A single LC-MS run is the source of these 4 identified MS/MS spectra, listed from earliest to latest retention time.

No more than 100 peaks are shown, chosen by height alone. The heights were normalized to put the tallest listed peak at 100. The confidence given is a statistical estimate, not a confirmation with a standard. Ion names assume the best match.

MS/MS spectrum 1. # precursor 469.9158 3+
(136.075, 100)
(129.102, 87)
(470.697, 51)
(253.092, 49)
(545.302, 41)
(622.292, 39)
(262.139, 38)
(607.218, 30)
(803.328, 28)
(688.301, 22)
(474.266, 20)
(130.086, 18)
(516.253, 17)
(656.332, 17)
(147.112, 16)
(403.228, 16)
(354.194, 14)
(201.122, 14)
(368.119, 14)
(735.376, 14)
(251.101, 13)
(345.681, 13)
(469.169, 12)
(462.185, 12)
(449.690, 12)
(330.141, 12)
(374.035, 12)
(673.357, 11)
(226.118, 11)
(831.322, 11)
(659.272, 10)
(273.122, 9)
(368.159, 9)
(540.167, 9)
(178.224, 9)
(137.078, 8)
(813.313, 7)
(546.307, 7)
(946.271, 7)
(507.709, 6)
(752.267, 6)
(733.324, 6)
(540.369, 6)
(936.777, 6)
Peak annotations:
147.112 y1
403.228 y4
474.266 y5
545.302 y6
673.357 y7
622.292 b6
735.376 b7
129.102 y1-18
130.086 y1-17
201.122 y2-17
656.332 y7-17
546.307 y6+i
Peptide matches:
#1 GLHDQALQAAGQAK, 90%
Cleavages seen: 6 of 13
Protein's organism: Mycolicibacterium smegmatis
Order not shown by the fragments: G1-A6, G11-A13

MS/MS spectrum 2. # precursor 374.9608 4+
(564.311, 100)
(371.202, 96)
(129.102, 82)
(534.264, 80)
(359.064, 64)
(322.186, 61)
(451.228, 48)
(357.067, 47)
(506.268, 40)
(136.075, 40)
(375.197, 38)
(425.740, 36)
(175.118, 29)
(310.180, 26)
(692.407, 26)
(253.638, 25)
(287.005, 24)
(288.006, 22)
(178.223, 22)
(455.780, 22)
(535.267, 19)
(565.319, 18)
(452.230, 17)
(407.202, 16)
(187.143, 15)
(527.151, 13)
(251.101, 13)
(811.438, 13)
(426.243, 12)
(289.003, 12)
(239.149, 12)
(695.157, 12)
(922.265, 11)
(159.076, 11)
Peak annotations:
175.118 y1
322.186 y2
451.228 y3
564.311 y4
692.407 y5
425.740 y7^2
371.202 b3
534.264 b4
239.149 b2-17
506.268 a4
159.076 internal GT
136.075 imm Y
426.243 y7^2+i
452.230 y3+i
535.267 b4+i
565.319 y4+i
Peptide matches:
#1 VRDYLGTKIEFR, 99%
Cleavages seen: 8 of 11
Protein's organism: Mycolicibacterium smegmatis
Order not shown by the fragments: V1-D3, G6-T7

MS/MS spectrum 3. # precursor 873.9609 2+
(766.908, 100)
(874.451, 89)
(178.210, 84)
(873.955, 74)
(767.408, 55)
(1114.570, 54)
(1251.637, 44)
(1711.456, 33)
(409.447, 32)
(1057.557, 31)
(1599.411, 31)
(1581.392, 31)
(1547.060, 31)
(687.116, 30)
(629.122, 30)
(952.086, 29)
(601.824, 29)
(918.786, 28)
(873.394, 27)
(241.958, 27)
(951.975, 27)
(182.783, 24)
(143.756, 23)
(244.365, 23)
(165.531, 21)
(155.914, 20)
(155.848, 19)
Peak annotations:
1057.557 y9
1114.570 y10
1251.637 y11
766.908 y14^2
873.955 parent^2
767.408 y14^2+i
874.451 parent^2+i
Peptide matches:
#1 DVPIAHGWC(+57.02)GVLAVPR, 90%
Cleavages seen: 4 of 15
Order not shown by the fragments: D1-V2, P3-A5, W8-R16

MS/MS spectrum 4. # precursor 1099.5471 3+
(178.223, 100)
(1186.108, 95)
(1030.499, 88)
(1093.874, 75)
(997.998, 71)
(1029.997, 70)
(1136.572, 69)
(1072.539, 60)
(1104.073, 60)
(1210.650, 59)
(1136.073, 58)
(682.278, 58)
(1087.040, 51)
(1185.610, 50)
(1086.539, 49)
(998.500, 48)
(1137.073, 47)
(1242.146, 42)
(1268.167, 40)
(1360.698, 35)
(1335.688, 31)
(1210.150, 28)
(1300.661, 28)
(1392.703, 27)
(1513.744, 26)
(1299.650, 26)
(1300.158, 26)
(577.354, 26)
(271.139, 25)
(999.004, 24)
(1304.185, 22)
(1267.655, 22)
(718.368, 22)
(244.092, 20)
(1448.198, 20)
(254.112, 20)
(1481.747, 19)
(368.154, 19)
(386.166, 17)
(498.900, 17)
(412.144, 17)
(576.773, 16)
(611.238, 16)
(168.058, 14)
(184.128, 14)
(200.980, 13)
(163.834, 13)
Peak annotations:
577.354 y4
576.773 y9^2
1029.997 y17^2
1086.539 y18^2
1136.073 y19^2
1185.610 y20^2
1242.146 y21^2
1299.650 y22^2
1513.744 y26^2
271.139 b3
386.166 b4
1335.688 b13
997.998 y17-64^2
1104.073 y19-64^2
1210.150 y21-64^2
1267.655 y22-64^2
1481.747 y26-64^2
254.112 b3-17
368.154 b4-18
611.238 b6-17
682.278 b7-17
1093.874 parent-17^3
244.092 internal DQ
998.500 y17-64^2+i
999.004 y17-64^2+2i
1030.499 y17^2+i
1087.040 y18^2+i
1136.572 y19^2+i
1137.073 y19^2+2i
1186.108 y20^2+i
1210.650 y21-64^2+i
1268.167 y22-64^2+i
1300.158 y22^2+i
1300.661 y22^2+2i
Peptide matches:
#1 QAADQNADLVVLPEYAVFTVPTM(+15.99)DDRFVR, 90%
Cleavages seen: 11 of 28
Protein's organism: Mycolicibacterium smegmatis
Order not shown by the fragments: Q1-A3, Q5-A7, E14-V20, P21-D25, R26-R29

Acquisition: Species sampled: Mycolicibacterium smegmatis. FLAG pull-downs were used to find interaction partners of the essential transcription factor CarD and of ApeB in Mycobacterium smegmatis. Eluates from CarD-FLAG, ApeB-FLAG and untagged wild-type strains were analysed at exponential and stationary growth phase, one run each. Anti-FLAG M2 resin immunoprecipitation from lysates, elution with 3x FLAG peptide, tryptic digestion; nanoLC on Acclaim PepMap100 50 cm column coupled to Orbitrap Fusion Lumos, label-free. Experimental condition: material: cells; genotype: wild type (untagged); time: stationary phase (24 h); medium: Middlebrook 7H9 with 0.2% glycerol and 0.05% Tween 80; extract: anti-FLAG immunoprecipitation eluate. Proteolysis was carried out with trypsin. Fragmentation was carried out by HCD, with Orbitrap Fusion Lumos as the instrument.